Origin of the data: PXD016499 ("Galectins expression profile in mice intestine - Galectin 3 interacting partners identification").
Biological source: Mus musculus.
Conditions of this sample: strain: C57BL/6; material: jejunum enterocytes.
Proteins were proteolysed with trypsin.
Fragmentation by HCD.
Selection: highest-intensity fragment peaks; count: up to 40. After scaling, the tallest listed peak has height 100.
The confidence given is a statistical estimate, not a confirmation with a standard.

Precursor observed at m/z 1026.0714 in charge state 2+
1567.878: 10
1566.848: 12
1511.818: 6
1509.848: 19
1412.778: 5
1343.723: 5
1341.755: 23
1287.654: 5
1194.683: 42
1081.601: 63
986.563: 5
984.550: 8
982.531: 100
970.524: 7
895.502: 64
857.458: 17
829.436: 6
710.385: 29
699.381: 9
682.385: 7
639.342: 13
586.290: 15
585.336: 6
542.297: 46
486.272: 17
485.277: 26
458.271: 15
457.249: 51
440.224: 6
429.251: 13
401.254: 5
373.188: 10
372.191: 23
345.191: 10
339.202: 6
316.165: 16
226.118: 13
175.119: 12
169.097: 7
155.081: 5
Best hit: [-17.0265]-QFLLGPAFLVSPVLEPNAR
Match probability: 0.99
Modifications: cyclisation to pyroglutamate on the N-terminus | Monoisotopic mass: 2050.1251 Da | Error: +1.5 ppm | Bond coverage: 13 of 18 | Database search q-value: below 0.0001 | Source protein: Sucrase-isomaltase, intestinal (Mgam, A0A571BF69) | Stretches of unproven order: Q1-L3, P12-V13, P16-A18
Fragment matches: internal GP at 155.081; internal PA at 169.097; y1+ at 175.119; internal GPA at 226.118; internal PAF at 316.165; internal LGPA at 339.202; b3+ at 372.191; internal GPAF at 373.188; internal PAFL at 429.251; y4-NH3+ at 440.224; y4+ at 457.249; b4+ at 485.277; b5+ at 542.297; y5+ at 586.290; b6+ at 639.342; y6+ at 699.381; b7+ at 710.385; b8+ at 857.458; y8+ at 895.502; b9+ at 970.524; y9+ at 982.531; y10+ at 1081.601; y11+ at 1194.683; y12+ at 1341.755; y13+ at 1412.778; y14+ at 1509.848; y15+ at 1566.848